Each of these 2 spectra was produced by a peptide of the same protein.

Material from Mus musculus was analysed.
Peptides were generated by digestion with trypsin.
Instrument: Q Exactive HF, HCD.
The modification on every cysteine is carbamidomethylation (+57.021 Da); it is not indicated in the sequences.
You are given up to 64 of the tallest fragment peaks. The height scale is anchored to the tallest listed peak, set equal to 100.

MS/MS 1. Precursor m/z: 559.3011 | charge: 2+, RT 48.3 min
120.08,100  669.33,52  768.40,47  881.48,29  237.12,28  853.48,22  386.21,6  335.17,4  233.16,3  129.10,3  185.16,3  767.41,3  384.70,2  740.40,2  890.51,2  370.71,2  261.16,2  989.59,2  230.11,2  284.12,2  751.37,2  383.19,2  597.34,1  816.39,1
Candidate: TQRPADVIFA
Confidence: confident, 99%
Assigned peaks: 120.08 (immonium F), 230.11 (b2), 233.16 (int IF-28), 237.12 (y2), 261.16 (int IF), 284.12 (int PAD), 335.17 (b6^2+), 383.19 (int PADV), 384.70 (b7^2+), 386.21 (b3), 669.33 (b6), 740.40 (a7), 751.37 (b7-17), 768.40 (b7), 853.48 (a8), 881.48 (b8)

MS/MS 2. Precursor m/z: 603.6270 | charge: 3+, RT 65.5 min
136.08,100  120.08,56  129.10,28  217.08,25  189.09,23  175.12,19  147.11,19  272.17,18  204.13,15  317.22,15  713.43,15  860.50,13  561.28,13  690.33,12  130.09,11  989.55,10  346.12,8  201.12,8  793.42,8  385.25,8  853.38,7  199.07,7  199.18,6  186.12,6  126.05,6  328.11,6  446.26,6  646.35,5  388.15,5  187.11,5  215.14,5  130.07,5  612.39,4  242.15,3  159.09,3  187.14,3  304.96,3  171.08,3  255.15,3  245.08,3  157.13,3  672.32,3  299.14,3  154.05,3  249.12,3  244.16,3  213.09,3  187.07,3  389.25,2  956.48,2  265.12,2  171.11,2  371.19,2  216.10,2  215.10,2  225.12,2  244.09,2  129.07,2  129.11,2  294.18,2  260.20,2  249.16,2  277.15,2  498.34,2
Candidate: KFLQEFYYEN[+0.9840]ELGK
Confidence: confident, 99%
Assigned peaks: 120.08 (immonium F), 129.10 (y1-18), 130.09 (y1-17), 136.08 (immonium Y), 147.11 (y1), 171.11 (int LG), 186.12 (b3-18^2+), 187.11 (y2-17), 204.13 (y2), 217.08 (int EN[+0.9840]-28), 242.15 (int LQ), 245.08 (int EN[+0.9840]), 317.22 (y3), 371.19 (int LQE), 389.25 (b3), 446.26 (y4), 561.28 (y5), 646.35 (b5), 672.32 (y6-18), 690.33 (y6), 793.42 (b6), 853.38 (y7), 956.48 (b7)

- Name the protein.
  DNA replication licensing factor MCM7 (Mcm7, Q61881).

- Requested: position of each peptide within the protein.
  KFLQEFYYENELGK (15-28), TQRPADVIFA (654-663).

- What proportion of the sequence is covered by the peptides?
  Sequence coverage: 24/719 residues, 3%.